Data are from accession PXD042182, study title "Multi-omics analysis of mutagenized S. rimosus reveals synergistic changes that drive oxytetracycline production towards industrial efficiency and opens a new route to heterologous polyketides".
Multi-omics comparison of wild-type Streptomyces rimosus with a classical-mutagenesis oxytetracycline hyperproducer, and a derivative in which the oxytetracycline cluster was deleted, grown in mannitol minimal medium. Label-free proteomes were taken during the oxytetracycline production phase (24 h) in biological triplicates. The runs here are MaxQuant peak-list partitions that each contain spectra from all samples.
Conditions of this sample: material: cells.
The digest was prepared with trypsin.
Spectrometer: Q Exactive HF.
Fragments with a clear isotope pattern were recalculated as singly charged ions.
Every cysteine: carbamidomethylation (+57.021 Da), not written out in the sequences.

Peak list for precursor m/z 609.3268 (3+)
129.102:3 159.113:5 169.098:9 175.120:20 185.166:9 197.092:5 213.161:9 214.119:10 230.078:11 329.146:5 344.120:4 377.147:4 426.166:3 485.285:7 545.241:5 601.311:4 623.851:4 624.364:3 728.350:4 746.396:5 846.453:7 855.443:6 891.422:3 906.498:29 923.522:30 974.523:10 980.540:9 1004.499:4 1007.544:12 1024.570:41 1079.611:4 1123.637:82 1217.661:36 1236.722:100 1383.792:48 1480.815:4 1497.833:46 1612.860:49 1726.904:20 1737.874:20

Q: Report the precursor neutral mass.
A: The calculation (m/z − 1.00728) × 3 returns 1824.959 Da.

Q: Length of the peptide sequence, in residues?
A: Peptide length = 17 residues.

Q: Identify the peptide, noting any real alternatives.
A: {"VNDNFLVTPGQRPAAAR": "very high"}

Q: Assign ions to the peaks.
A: y1 175.120, y5 485.285, y9 923.522, y10 1024.570, y11 1123.637, y12 1236.722, y13 1383.792, y14 1497.833, y15 1612.860, y16 1726.904, b2 214.119, b3 329.146, y6-NH3 624.364, y9-NH3 906.498, y10-NH3 1007.544, y14-NH3 1480.815, y16-NH3^2 855.443, b2-NH3 197.092, b4-NH3 426.166, b14-H2O^2 746.396, internal PA 169.098, internal LV-CO 185.166, internal LV 213.161, internal ND 230.078, internal NDN 344.120, internal DNF 377.147

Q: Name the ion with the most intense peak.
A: The ion observed at m/z 1236.722 is y12. It represents the last 12 residues (LVTPGQRPAAAR), charge 1+.